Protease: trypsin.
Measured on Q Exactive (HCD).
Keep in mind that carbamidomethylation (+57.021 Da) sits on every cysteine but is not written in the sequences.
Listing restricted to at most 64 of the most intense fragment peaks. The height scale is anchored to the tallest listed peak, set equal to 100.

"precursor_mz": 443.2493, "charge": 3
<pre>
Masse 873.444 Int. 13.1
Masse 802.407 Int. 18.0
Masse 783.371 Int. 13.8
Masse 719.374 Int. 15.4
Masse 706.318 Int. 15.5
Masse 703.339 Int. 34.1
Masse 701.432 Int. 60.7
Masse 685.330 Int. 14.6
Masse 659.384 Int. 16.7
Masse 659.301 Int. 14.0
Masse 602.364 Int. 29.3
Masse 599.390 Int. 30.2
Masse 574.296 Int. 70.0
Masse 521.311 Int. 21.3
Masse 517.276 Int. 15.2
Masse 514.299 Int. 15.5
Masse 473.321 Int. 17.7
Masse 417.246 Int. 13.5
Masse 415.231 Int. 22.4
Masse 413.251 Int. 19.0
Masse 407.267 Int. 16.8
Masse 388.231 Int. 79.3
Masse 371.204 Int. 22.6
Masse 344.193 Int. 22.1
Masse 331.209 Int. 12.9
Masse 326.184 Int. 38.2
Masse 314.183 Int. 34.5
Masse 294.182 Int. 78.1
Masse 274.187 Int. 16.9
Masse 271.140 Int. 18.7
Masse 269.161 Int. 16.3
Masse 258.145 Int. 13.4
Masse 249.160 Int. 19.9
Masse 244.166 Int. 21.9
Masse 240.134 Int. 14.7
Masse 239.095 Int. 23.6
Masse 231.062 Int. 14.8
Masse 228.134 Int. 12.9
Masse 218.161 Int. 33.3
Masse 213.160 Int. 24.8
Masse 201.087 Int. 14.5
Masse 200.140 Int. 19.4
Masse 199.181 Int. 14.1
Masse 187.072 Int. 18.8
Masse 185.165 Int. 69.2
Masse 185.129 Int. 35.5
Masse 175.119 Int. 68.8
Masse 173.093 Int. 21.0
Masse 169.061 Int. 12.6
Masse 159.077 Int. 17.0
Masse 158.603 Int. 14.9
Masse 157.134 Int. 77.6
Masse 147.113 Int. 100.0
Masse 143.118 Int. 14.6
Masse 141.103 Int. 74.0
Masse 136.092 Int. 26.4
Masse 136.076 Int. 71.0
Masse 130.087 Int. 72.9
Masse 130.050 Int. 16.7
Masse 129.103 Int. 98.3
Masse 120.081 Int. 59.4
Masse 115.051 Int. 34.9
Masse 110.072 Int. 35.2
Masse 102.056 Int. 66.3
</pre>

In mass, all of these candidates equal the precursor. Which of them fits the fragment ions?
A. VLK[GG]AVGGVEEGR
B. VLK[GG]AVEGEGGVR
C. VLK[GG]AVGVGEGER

B fits best. Matches among the b and y ions: 5 for A, 10 for B and 5 for C.

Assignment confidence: confident
Labelled peaks: y1 at 175.119 | y2 at 274.187 | y3 at 331.209 | y4 at 388.231 | y5 at 517.276 | y6 at 574.296 | y7 at 703.339 | y8 at 802.407 | y9 at 873.444 | b2 at 213.160 | y3-NH3 at 314.183 | y4-NH3 at 371.204 | y7-H2O at 685.330 | a2 at 185.165 | int(K[GG]AV) at 413.251 | imm E at 102.056